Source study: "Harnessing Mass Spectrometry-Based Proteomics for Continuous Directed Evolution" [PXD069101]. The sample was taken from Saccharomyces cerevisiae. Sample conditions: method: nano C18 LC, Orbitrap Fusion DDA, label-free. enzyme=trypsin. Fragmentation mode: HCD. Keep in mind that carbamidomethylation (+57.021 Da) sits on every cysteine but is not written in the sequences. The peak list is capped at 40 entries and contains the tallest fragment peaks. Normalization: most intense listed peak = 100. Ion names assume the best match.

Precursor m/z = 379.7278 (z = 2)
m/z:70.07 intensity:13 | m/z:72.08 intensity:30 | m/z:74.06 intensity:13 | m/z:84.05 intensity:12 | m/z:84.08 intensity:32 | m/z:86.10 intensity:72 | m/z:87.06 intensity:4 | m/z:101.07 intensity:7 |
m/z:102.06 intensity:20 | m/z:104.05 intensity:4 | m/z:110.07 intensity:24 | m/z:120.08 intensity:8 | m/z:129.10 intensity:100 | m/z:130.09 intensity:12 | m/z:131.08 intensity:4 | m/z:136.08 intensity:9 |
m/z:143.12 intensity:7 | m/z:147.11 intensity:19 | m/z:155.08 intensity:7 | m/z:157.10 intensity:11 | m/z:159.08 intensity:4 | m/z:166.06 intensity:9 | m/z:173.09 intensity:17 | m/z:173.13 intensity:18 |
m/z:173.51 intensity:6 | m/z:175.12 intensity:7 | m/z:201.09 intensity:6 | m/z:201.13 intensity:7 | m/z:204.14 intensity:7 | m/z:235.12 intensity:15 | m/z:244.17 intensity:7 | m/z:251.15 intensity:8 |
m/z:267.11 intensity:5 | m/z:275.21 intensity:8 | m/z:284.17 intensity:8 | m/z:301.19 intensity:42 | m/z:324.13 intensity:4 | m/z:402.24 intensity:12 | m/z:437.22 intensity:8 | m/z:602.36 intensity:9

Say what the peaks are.
| m/z | ion |
|---|---|
| 147.11 | y1 |
| 204.14 | y2 |
| 301.19 | y3 |
| 402.24 | y4 |
| 602.36 | y6 |
| 157.10 | b2 |
| 130.09 | y1-NH3 |
| 129.10 | a2 |
| 155.08 | int PG |
| 173.13 | int SI-CO |
| 201.13 | int SI |
| 70.07 | immonium P |
| 72.08 | immonium V |
| 74.06 | immonium T |
| 84.08 | immonium K-NH3 |
| 86.10 | immonium L/I |

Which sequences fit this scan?
GVSITPGK - 99%